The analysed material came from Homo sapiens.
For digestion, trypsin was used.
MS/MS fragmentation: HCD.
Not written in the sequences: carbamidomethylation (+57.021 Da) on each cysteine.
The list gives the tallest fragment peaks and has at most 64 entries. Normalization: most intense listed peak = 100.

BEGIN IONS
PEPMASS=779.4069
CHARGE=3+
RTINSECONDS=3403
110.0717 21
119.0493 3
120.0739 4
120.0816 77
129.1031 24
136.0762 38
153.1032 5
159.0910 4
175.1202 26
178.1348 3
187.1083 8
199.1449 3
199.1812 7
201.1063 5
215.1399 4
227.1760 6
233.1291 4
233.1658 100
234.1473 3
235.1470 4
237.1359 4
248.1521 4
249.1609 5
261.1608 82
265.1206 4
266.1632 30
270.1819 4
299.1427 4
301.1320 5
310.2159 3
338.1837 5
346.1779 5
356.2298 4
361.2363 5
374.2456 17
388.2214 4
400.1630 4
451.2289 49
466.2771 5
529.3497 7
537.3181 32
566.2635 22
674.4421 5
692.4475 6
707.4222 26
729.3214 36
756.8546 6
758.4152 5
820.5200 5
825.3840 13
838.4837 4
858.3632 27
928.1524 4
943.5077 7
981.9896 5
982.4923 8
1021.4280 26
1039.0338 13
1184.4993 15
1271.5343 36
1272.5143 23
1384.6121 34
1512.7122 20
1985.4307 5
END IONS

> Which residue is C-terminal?
Arginine, i.e. R.

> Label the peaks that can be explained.
175.1202 (y1 +R) | 451.2289 (y3 +FE) | 566.2635 (y4 +D) | 729.3214 (y5 +Y) | 858.3632 (y6 +E) | 1021.4280 (y7 +Y) | 1184.4993 (y8 +Y) | 1271.5343 (y9 +S) | 1384.6121 (y10 +L) | 1512.7122 (y11 +K) | 756.8546 (y11^2) | 825.3840 (y12^2 +H) | 981.9896 (y15^2 +LTV) | 261.1608 (b2 +LF) | 374.2456 (b3 +L) | 943.5077 (b15^2) | 356.2298 (b3-18) | 233.1658 (a2) | 199.1812 (int(LL-28)) | 215.1399 (int(LT)) | 227.1760 (int(LL)) | 237.1359 (int(VH)) | 266.1632 (int(HK)) | 338.1837 (int(TVH)) | 466.2771 (int(TVHK)) | 110.0717 (H immonium) | 120.0816 (F immonium) | 136.0762 (Y immonium) | 982.4923 (y15^2 13C)

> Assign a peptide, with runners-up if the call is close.
#1 LFLLTVHKLSYYEYDFER (99%)